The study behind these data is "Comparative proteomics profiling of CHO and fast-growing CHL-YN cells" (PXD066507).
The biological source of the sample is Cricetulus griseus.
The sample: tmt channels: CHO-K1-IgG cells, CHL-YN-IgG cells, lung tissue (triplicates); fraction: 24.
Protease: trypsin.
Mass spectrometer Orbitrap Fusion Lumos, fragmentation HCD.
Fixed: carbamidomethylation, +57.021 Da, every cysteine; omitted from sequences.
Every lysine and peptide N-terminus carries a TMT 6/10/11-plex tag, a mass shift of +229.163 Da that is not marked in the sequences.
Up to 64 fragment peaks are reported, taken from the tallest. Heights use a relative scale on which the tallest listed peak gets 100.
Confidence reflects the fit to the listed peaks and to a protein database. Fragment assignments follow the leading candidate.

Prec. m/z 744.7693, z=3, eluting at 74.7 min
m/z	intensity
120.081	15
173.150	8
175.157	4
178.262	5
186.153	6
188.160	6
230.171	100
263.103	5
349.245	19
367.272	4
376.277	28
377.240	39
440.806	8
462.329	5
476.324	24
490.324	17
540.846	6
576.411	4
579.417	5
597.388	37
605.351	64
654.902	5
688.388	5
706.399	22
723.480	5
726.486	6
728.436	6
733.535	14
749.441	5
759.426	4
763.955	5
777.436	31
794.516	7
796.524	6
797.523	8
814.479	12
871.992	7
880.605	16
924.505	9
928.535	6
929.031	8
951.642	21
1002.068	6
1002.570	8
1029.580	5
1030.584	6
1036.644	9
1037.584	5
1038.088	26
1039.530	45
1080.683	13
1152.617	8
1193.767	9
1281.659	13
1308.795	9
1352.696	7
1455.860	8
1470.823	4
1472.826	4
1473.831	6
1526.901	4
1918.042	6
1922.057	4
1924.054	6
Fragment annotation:
m/z 376.277: y1
m/z 733.535: y2
m/z 367.272: y2^2
m/z 880.605: y3
m/z 440.806: y3^2
m/z 951.642: y4
m/z 476.324: y4^2
m/z 1080.683: y5
m/z 540.846: y5^2
m/z 1193.767: y6
m/z 597.388: y6^2
m/z 1308.795: y7
m/z 654.902: y7^2
m/z 1455.860: y8
m/z 728.436: y8^2
m/z 1526.901: y9
m/z 763.955: y9^2
m/z 814.479: y10^2
m/z 871.992: y11^2
m/z 928.535: y12^2
m/z 377.240: b1
m/z 490.324: b2
m/z 605.351: b3
m/z 706.399: b4
m/z 777.436: b5
m/z 924.505: b6
m/z 1039.530: b7
m/z 1152.617: b8
m/z 1281.659: b9
m/z 1352.696: b10
m/z 688.388: b4-H2O
m/z 759.426: b5-H2O
m/z 349.245: a1
m/z 462.329: a2
m/z 749.441: a5
m/z 263.103: FD internal
m/z 120.081: immonium F
m/z 230.171: cleaved tag
m/z 929.031: y12^2 13C
First choice: FLDTAFDLEAFKK
How sure: 0.99
Modified residues: only the fixed ones; Molecular formula: C98[13C]12H169N18[15N]3O27; Theoretical neutral mass: 2231.2810 Da; Explained intensity: 80%; Neutral mass: 2231.286 Da